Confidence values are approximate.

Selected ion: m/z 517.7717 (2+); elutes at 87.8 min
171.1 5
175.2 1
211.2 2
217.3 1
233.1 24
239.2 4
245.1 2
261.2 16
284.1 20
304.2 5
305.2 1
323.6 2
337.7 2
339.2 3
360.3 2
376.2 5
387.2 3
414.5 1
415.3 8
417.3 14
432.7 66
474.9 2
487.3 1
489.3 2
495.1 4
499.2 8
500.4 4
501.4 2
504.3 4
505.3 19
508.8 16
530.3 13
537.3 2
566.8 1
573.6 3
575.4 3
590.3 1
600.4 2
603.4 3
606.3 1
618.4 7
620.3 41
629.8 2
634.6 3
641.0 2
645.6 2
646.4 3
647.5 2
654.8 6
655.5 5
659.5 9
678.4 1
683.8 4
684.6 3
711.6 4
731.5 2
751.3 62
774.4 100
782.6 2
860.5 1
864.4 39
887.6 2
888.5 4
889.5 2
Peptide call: GIIMDPFNK
Confidence: 99%
Other contenders: -
Molecular formula: C47H75N11O13S
Precursor mass error: +2.1 ppm
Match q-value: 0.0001
Protein match: Uncharacterized protein (NWMN_0141, A0A0H3KA49)
Taxon: Staphylococcus aureus
Observed mass: 1033.529 Da
Assigned peaks: {"y2": 261.2, "y4": 505.3, "y5": 620.3, "y6": 751.3, "y6++": 376.2, "y7": 864.4, "y7++": 432.7, "b2": 171.1, "b3": 284.1, "b4": 415.3, "b5": 530.3, "b7": 774.4, "b8": 888.5, "a4": 387.2, "p-H2O++": 508.8, "b8 isotope": 889.5}

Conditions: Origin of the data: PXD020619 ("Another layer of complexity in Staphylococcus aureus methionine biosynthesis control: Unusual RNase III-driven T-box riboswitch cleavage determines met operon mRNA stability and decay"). Biological source: Staphylococcus aureus subsp. aureus str. Newman. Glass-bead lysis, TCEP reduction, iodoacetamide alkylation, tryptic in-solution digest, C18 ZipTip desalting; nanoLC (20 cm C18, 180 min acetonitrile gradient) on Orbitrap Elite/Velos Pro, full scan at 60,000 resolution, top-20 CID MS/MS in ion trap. Sample details: strain: Newman; material: cells; medium: chemically defined medium without methionine; treatment: methionine addition after methionine deprivation; dose: 10 mM methionine; time: 240 min after methionine addition; method: Orbitrap Elite, label-free. Protease: trypsin. Fragmentation = CID. Fragment tolerance: 0.5 m/z.